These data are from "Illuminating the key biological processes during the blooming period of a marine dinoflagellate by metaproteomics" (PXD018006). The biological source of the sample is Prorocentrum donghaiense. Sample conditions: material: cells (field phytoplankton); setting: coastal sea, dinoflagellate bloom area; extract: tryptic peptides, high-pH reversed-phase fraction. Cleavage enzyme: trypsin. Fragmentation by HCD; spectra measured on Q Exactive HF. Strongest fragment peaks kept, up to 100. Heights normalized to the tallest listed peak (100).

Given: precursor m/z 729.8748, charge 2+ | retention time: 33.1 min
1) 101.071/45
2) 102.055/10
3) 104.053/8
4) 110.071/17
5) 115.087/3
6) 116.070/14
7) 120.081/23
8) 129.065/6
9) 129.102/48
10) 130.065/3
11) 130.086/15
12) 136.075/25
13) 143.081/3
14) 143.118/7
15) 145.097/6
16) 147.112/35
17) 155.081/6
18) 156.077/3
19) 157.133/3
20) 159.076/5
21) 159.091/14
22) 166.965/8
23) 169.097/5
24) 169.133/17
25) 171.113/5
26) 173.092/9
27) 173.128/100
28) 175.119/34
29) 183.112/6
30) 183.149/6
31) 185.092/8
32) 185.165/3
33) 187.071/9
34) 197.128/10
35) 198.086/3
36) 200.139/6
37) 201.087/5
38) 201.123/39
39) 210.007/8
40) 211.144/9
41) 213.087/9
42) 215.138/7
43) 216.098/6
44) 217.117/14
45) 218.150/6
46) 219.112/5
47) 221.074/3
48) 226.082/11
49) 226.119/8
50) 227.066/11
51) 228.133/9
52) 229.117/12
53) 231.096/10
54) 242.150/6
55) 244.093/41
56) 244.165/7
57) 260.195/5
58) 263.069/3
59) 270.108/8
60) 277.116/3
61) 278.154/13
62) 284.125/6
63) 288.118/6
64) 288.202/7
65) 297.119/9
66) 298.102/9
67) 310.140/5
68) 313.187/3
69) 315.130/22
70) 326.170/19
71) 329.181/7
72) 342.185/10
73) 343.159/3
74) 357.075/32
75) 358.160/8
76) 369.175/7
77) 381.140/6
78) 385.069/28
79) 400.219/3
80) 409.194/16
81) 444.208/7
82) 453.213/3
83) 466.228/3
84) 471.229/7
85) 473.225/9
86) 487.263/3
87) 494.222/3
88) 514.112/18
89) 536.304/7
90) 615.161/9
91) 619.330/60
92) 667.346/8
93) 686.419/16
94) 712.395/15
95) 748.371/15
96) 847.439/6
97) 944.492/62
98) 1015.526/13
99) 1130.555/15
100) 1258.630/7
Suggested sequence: TVQDAPVEPIMMK, probability 90%
Chemical formula: C63H107N15O20S2 | Theoretical neutral mass: 1457.7258 Da | Share of listed intensity explained: 48% | Observed mass: 1457.735 Da | Order taken from the database: T1-V2, P9-I10
Peak assignments:
imm(Q)	101.07
imm(E)	102.06
imm(M)	104.05
y1-H2O	129.10
y1-NH3	130.09
y1	147.11
a2	173.13
b2-H2O	183.11
b2	201.12
y2	278.15
int(DAP)	284.13
int(QDA)	315.13
int(PVE)	326.17
b3	329.18
int(PIM)	342.19
int(VQD)	343.16
y3	409.19
b4	444.21
int(EPIM)	471.23
int(PIMM)	473.23
int(PVEPI)	536.30
y5	619.33
int(PVEPIM)	667.35
y6	748.37
y7	847.44
y8	944.49
y9	1015.53
y10	1130.56